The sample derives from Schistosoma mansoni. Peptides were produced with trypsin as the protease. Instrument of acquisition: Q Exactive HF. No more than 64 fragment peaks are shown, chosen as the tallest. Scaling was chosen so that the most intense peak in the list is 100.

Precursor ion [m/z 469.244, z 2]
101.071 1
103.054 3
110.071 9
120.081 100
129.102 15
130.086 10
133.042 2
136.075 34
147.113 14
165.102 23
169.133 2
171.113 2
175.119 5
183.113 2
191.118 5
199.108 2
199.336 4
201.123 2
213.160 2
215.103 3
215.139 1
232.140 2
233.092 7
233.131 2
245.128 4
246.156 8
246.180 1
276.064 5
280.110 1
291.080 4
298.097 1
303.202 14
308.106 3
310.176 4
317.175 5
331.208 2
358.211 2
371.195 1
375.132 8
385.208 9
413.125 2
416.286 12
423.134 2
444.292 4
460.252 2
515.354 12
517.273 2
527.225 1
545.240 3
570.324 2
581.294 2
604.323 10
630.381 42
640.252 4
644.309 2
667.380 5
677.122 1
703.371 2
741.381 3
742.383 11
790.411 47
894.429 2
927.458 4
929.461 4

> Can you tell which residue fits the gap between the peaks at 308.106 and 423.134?
With a residue mass of 115.027, aspartate (D) matches the gap of 115.028.

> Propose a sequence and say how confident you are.
FC[Carbamidomethyl]DVLGVK
Estimated confidence: secure, 99%

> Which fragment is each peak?
120.081 = Imm-F; 129.102 = y1-H2O; 130.086 = y1-NH3; 133.042 = Imm-C(cam); 147.113 = y1; 171.113 = int LG; 213.160 = int VL; 215.103 = int DV; 246.180 = y2; 276.064 = int C[Carbamidomethyl]D; 280.110 = a2; 303.202 = y3; 308.106 = b2; 375.132 = int C[Carbamidomethyl]DV; 385.208 = int DVLG; 416.286 = y4; 423.134 = b3; 515.354 = y5; 630.381 = y6; 790.411 = y7
Likely interfering peptide: YNPTWHC[Carbamidomethyl]IVGR, 3+, precursor 468.23. Ions: 175.119 = y1; 232.140 = y2; 331.208 = y3; 444.292 = y4; 604.323 = y5; 741.381 = y6; 927.458 = y7